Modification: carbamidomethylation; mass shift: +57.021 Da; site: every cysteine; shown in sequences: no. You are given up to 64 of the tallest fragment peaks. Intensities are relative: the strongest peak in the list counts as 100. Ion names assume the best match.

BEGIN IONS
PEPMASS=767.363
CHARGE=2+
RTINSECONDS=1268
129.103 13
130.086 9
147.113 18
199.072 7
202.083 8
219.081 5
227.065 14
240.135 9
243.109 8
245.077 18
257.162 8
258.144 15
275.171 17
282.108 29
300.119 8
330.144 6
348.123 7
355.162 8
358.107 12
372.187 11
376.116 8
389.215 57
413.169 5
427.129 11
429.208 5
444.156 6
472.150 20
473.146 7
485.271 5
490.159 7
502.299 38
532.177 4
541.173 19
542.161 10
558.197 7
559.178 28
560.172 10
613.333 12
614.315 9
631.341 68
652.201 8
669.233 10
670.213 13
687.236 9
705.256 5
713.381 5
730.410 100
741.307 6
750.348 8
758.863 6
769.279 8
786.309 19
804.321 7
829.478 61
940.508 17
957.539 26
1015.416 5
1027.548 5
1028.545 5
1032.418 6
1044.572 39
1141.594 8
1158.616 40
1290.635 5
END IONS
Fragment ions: y1 +K (147.113), y2 +Q (275.171), y8 (829.478), y9 +Q (957.539), y10 +S (1044.572), b5 (490.159), b7 +SQ (705.256), y1-H2O (129.103), y1-NH3 (130.086), y2-H2O (257.162), y2-NH3 (258.144), y9-NH3 (940.508), y10-NH3 (1027.548), b5-H2O (472.150), b6-H2O (559.178), b6-NH3 (560.172), b7-H2O (687.236), parent-NH3++ (758.863), y10-NH3 M+1 (1028.545)
Ranked matches:
  MGN[Deamidated]GESQLSSVPAQK, 0.85
  something unlisted, 0.15
Modifications: deamidation on N3 | Molecular formula: C62H104N18O25S | Theoretical neutral mass: 1532.7141 Da | Matched intensity: 32% | Bond coverage: 5 of 14 | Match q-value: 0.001 | From protein: 2'-5'-oligoadenylate synthase 2 (OAS2, P29728) | Location: 1-15 | Protein's organism: Homo sapiens | Neutral mass: 1532.711 Da

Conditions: Source species: Homo sapiens. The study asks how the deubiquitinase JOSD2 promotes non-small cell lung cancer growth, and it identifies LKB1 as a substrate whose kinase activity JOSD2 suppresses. Conditions of this sample: material: cell lysate affinity pull-down. Digest: trypsin. Tandem mass spectra were obtained on Q Exactive Plus by means of HCD fragmentation.